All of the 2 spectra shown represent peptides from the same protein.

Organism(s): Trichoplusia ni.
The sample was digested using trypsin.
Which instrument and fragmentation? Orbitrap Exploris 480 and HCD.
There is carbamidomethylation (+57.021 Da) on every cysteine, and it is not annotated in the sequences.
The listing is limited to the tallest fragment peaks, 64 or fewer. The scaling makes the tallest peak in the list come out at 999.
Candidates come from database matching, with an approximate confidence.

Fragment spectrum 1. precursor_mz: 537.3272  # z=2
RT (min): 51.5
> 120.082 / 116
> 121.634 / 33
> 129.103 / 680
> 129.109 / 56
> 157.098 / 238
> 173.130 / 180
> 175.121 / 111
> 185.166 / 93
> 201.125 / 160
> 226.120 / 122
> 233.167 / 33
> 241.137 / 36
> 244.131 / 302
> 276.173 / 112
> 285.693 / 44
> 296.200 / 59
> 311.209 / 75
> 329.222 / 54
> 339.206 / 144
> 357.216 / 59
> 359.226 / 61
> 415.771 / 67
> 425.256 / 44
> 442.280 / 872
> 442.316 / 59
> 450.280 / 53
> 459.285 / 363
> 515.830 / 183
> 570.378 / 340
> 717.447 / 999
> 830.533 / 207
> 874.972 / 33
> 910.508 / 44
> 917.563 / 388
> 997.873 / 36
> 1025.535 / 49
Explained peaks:
717.447: y6
442.280: y4
129.103: a1
917.563: y8
459.285: y8++
570.378: y5
244.131: b2
157.098: b1
830.533: y7
173.130: int SI-CO
201.125: int SI
339.206: b3-H2O
226.120: b2-H2O
120.082: Imm-F
276.173: int FK
175.121: y1
415.771: y7++
359.226: y6++
357.216: b3
329.222: a3
450.280: b8++
425.256: y4-NH3
285.693: y5++
Candidate: [Carbamyl]-ISIFKPGLR (prob. 85%); or something else (prob. 15%)

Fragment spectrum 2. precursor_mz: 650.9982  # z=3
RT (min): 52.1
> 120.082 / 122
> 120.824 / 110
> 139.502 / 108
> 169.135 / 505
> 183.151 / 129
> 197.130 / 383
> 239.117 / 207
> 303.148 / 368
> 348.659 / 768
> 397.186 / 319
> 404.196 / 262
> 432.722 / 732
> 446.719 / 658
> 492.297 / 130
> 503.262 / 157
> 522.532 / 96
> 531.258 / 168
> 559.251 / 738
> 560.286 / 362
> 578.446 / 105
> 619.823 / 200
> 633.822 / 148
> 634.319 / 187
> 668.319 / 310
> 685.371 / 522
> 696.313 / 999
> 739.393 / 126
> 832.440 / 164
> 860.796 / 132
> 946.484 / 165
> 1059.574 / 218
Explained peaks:
696.313: b6
348.659: b6++
559.251: b5
446.719: b8++
685.371: y6
169.135: int PV-CO
197.130: int PV
303.148: y2
560.286: b10++
397.186: b7++
668.319: a6
404.196: y3
1059.574: y9
239.117: int TH
634.319: b11++ isotope
531.258: a5
946.484: y8
832.440: y7
503.262: b9++
633.822: b11++
120.082: Imm-F
Candidate: RGSEEHPVINFPLATHF (prob. 99%)

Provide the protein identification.
Single-stranded DNA-binding protein, mitochondrial (LOC113508427, A0A7E5X262).

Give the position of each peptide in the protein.
RGSEEHPVINFPLATHF (52-68), ISIFKPGLR (86-94).

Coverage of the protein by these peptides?
Coverage = 26/146 residues = 18%.